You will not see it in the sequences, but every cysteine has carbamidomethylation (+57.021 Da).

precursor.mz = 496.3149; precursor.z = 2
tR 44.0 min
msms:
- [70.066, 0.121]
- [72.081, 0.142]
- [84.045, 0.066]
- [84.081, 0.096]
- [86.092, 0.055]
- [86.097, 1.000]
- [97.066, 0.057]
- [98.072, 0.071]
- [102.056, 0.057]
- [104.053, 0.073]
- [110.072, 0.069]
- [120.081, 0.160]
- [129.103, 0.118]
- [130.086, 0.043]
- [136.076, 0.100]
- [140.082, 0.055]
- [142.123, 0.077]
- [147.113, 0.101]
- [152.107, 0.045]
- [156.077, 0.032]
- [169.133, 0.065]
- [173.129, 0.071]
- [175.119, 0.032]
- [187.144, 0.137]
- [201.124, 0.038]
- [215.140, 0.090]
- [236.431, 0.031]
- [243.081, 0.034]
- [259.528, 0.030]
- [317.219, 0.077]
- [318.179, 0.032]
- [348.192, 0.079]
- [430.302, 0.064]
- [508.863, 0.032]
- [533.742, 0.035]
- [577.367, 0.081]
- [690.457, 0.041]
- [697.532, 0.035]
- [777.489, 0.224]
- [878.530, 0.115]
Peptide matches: {"LTSIFIGLK": "99%"}
Modified residues: none | Molecular formula: C48H82N10O12 | Precursor mass error: +3.9 ppm | Backbone bonds with an ion: 7 of 8 | Source protein: GmrSD restriction endonucleases N-terminal domain-containing protein (ANACAC_00715, B0MAY9) | Protein positions: 104-112 | Taxon: Anaerostipes caccae | Precursor neutral mass: 990.615 Da | Stretches of unproven order: G7-L8
Annotation: [(84.081, "imm(K-NH3)"), (86.097, "imm(L/I)"), (120.081, "imm(F)"), (129.103, "y1-H2O"), (130.086, "y1-NH3"), (147.113, "y1"), (173.129, "int SI-CO"), (187.144, "a2"), (201.124, "int SI"), (215.140, "b2"), (317.219, "y3"), (348.192, "int SIF"), (430.302, "y4"), (577.367, "y5"), (690.457, "y6"), (777.489, "y7"), (878.530, "y8")]

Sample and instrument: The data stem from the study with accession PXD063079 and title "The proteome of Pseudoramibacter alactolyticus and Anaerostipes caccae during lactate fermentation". The study covers Anaerostipes caccae and Pseudoramibacter alactolyticus. Sample conditions: material: cells; time: mid-exponential phase. Proteins were cut into peptides with trypsin. Mass spectrometer: Q Exactive. Fragmentation method: HCD.